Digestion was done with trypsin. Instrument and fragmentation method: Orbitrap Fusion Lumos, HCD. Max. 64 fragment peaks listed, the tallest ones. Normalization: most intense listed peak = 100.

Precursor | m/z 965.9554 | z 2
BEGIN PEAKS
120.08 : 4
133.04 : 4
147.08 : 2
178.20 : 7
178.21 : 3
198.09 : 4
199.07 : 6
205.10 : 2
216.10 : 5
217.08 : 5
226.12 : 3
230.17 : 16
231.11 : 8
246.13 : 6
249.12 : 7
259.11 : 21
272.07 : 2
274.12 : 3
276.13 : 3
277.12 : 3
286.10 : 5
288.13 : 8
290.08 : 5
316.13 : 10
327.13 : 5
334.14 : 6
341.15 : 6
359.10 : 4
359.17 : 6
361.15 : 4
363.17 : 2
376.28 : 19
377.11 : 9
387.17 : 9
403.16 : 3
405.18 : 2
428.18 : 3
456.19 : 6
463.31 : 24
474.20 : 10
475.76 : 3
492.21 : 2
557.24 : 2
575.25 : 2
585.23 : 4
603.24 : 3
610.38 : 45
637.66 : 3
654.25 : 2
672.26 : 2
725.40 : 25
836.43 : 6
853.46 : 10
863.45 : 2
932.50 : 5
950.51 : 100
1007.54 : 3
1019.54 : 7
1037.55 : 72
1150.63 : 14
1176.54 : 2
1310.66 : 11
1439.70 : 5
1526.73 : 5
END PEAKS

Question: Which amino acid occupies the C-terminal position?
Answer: Lysine [K].

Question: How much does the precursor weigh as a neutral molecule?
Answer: Neutral mass = 2 × (m/z − 1.00728) = 1929.896 Da.

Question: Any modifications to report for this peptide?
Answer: Yes. Modification list: carbamidomethylation on C7 and a TMT 6/10/11-plex tag on K15.

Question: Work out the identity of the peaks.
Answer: {"950.51": "y6", "1037.55": "y7", "610.38": "y3", "725.40": "y4", "463.31": "y2", "259.11": "b2-H2O", "376.28": "y1", "230.17": "tag ion", "1150.63": "y8", "1310.66": "y9", "316.13": "b3-H2O", "853.46": "y5", "474.20": "b5-H2O", "387.17": "b4-H2O", "377.11": "SEC(cam) internal", "249.12": "a2", "1019.54": "y7-H2O", "199.07": "SE-H2O internal", "341.15": "PQD internal", "836.43": "y5-NH3", "334.14": "b3", "246.13": "C(cam)I-CO internal", "217.08": "SE internal", "1526.73": "y11", "216.10": "GAS internal", "1439.70": "y10", "290.08": "EC(cam) internal", "932.50": "y6-H2O", "361.15": "C(cam)IS internal", "198.09": "GAS-H2O internal", "120.08": "imm(F)", "133.04": "imm(C(cam))", "359.10": "SEC(cam)-H2O internal", "428.18": "SPQD internal", "277.12": "b2", "603.24": "b6-H2O", "226.12": "PQ internal", "274.12": "C(cam)I internal", "403.16": "EC(cam)I internal", "276.13": "FGA internal", "272.07": "EC(cam)-H2O internal", "205.10": "FG internal", "405.18": "b4", "575.25": "PQDFS internal", "363.17": "FGAS internal", "492.21": "b5"}

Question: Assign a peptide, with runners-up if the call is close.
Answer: EFGASEC(cam)ISPQDFSK(tmt) (confidence 99%)